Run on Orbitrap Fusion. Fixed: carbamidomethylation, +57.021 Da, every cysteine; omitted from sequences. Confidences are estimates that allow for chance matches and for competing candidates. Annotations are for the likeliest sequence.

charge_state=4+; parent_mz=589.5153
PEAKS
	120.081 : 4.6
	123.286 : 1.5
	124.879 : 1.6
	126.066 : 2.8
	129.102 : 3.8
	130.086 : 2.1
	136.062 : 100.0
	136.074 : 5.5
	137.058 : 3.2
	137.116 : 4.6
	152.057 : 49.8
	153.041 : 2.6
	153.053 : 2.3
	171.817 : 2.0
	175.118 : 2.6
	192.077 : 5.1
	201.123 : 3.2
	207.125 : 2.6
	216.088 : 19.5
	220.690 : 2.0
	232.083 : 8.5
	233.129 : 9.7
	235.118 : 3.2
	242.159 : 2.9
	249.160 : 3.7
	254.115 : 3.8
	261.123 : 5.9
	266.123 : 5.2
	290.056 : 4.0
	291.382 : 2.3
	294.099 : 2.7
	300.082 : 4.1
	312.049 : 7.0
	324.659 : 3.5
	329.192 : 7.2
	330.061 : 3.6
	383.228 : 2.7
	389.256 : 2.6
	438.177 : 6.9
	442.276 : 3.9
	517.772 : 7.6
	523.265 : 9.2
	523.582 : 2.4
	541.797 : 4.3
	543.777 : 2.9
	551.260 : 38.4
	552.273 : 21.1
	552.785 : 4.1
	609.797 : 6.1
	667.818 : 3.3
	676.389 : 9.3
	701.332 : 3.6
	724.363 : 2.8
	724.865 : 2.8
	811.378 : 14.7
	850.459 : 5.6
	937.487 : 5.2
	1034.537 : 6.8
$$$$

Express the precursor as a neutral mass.
Applying (m/z − 1.00728) × 4 yields 2354.032 Da.

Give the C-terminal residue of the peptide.
K = lysine.

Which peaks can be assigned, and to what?
mz,ion
242.16,y2 +SK[+8.0142]
329.19,y3 +S
442.28,y4 +L
676.39,y6 +PH
850.46,y8 +SS
937.49,y9 +S
1034.54,y10 +P
517.77,y10(2+)
266.12,b2 +HQ
438.18,b4 +DG
551.26,b5 +L
324.66,b6(2+) +P
811.38,b7 +Y
137.12,y1-H2O
609.80,y12-H3PO4(2+)
523.27,a5
136.07,immonium Y

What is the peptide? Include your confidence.
1. HQDGLPYIDDS[+79.9663]PSSSPHLSSK[+8.0142] [very high]